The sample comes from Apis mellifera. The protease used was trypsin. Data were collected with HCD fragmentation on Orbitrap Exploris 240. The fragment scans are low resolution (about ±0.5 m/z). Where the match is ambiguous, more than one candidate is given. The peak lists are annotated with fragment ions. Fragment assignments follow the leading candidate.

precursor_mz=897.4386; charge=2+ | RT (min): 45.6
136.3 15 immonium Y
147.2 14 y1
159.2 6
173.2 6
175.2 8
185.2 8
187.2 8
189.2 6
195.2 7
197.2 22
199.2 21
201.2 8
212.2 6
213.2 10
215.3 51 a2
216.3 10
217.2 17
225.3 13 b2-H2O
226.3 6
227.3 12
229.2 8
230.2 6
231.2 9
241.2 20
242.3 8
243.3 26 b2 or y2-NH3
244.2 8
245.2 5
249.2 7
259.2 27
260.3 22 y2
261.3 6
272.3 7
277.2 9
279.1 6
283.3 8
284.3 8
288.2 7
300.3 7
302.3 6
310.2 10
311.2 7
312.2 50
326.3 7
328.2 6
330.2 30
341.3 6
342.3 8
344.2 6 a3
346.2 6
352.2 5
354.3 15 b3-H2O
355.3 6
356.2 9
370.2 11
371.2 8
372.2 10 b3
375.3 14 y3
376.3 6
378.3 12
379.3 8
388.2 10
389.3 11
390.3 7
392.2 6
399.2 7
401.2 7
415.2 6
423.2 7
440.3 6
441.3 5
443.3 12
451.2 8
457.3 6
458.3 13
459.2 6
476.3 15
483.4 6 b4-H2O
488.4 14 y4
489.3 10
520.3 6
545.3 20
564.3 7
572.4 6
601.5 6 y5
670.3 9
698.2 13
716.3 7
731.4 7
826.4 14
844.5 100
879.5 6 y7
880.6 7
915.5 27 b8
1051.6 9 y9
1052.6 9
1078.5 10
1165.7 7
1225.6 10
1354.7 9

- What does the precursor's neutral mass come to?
  The neutral mass is 1792.863 Da, from (m/z − 1.00728) × 2.

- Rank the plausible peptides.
  - EIEEELGDDYILDLK: 99%

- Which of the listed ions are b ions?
  b3 and b8.

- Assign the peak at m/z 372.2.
  At m/z 372.2 the ion is b3, which denotes the first 3 residues (EIE), charge 1+.

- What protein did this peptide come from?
  Nucleolar GTP-binding protein 1 (410799, A0A7M7R702), residues 401 to 415.